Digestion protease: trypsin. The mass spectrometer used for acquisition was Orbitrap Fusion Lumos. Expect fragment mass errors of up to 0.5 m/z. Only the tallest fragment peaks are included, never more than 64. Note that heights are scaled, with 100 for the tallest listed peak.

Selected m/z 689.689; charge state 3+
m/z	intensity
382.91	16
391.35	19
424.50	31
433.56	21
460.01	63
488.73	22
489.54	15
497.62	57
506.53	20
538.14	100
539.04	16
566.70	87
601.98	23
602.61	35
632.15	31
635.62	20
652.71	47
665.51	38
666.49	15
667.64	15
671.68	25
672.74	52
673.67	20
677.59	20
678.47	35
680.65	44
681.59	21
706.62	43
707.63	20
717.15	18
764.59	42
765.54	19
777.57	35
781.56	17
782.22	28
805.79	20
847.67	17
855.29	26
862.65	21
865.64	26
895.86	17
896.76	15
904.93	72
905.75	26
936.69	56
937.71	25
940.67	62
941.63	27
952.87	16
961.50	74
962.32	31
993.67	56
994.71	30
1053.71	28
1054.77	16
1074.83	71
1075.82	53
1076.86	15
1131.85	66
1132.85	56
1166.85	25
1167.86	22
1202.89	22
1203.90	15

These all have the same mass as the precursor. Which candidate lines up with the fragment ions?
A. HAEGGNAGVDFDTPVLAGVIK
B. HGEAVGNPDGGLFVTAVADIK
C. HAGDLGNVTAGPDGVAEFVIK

It's C: HAGDLGNVTAGPDGVAEFVIK.

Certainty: almost certain, 99%
What each peak is:
382.91 → b8^2
433.56 → b9^2
497.62 → b11^2
506.53 → y4
538.14 → y10^2
566.70 → y11^2
601.98 → y12^2
632.15 → b14^2
635.62 → y5
652.71 → y13^2
665.51 → b7
666.49 → b7+i
706.62 → y6
707.63 → y6+i
717.15 → b16^2
764.59 → b8
765.54 → b8+i
781.56 → b17^2
805.79 → y7
847.67 → b9-18
855.29 → b18^2
862.65 → y8
865.64 → b9
895.86 → b19-18^2
904.93 → b19^2
936.69 → b10
937.71 → b10+i
993.67 → b11
994.71 → b11+i
1074.83 → y10
1075.82 → y10+i
1131.85 → y11
1132.85 → y11+i
1202.89 → y12
1203.90 → y12+i